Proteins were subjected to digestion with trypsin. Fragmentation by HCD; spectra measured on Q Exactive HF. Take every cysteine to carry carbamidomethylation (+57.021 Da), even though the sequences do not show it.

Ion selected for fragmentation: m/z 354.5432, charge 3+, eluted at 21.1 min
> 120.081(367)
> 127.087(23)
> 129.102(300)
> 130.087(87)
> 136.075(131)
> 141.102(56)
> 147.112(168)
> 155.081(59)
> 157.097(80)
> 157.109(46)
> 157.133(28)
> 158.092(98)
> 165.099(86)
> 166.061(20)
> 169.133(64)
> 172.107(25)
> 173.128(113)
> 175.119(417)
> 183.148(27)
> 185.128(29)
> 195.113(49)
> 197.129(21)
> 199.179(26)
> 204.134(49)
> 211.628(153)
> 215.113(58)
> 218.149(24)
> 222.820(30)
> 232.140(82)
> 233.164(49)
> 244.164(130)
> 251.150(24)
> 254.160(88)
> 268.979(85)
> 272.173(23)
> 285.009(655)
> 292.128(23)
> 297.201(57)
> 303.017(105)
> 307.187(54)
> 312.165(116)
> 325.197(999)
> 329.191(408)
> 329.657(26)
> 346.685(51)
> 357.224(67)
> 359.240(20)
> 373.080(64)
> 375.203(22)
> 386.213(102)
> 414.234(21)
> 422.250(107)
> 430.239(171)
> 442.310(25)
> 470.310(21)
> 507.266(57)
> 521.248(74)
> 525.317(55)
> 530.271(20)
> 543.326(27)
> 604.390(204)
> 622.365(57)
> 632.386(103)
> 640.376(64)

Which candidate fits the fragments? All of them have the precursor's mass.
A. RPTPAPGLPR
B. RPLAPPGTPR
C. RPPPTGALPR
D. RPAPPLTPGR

Choice D, RPAPPLTPGR. Matched b and y ion counts: 3 for A, 5 for B, 3 for C and 12 for D.

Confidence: 99%
Peak annotations:
internal PG-CO 127.087
internal PG 155.081
y1-H2O 157.109
y1-NH3 158.092
y3^2 165.099
y1 175.119
internal PP 195.113
b4^2 211.628
y2-NH3 215.113
y2 232.140
b5-H2O^2 251.150
b2 254.160
a3 297.201
b3-H2O 307.187
y3-NH3 312.165
b3 325.197
y3 329.191
b4 422.250
y4 430.239
y5-H2O 525.317
y5 543.326
a6 604.390
y6-H2O 622.365
b6 632.386
y6 640.376